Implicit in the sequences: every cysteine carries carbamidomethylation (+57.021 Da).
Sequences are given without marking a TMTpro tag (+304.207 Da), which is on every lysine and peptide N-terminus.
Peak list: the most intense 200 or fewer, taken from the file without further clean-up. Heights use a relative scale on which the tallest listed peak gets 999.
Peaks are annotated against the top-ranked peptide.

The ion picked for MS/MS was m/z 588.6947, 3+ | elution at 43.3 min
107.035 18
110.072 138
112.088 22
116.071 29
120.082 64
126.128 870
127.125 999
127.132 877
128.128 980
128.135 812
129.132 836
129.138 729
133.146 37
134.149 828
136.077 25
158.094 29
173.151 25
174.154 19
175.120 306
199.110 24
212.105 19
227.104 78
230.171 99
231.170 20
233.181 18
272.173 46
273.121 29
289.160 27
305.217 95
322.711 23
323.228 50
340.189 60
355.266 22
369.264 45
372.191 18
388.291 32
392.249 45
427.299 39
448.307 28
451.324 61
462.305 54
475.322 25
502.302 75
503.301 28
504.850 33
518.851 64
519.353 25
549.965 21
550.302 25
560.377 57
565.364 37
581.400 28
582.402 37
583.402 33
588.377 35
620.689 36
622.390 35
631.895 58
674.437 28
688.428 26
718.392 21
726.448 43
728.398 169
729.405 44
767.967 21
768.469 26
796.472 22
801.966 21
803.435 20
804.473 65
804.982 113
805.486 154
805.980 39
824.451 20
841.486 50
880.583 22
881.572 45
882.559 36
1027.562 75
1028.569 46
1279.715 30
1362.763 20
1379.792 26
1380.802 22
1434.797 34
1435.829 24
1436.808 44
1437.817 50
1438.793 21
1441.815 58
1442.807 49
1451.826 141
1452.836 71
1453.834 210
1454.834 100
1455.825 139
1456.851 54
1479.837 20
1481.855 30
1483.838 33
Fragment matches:
| m/z | ion |
|---|---|
| 175.120 | y1 +R |
| 502.302 | y4 +LVD |
| 728.398 | y6 +PE |
| 841.486 | y7 +L |
| 1027.562 | y8 +W |
| 369.264 | b1++ +K |
| 462.305 | b2++ +W |
| 518.851 | b3++ +L |
| 631.895 | b5++ +PE |
| 158.094 | y1-NH3 |
| 273.121 | y2-NH3 |
| 372.191 | y3-NH3 |
| 824.451 | y7-NH3 |
| 340.189 | int. LPE |
| 112.088 | R-NH3 immonium |
| 305.217 | whole tag |
| 126.128 | tag reporter |
| 127.125 | tag reporter |
| 127.132 | tag reporter |
| 128.128 | tag reporter |
| 128.135 | tag reporter |
| 129.132 | tag reporter |
| 129.138 | tag reporter |
| 133.146 | tag reporter |
| 134.149 | tag reporter |
| 503.301 | y4 iso1 |
| 519.353 | b3++ iso1 |
| 729.405 | y6 iso1 |
| 1028.569 | y8 iso1 |
Leading candidate: KWLPELVDR
Match probability: 99%
Mods: only the fixed ones
Molecular formula: C70[13C]14H136N16[15N]4O20
Calculated mass: 1763.0591 Da
Precursor error: +1.8 ppm
Bond coverage: 5 of 8
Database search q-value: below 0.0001
Taxon: Mus musculus
Neutral mass: 1763.062 Da
Stretches of unproven order: P4-E5, L6-D8

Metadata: Sample source (organism): Mus musculus. Chronic restraint stress was used to model depression in mice, and proteins of the medial prefrontal cortex were compared between stressed and control mice by TMT-labelled quantitative proteomics. Differential proteins were analysed for functional enrichment, pointing to synaptic function, autophagy and Wnt2b/beta-catenin signalling. Experimental condition: material: medial prefrontal cortex. Proteins were cut into peptides with trypsin. Measurements were performed with Orbitrap Fusion Lumos as the instrument.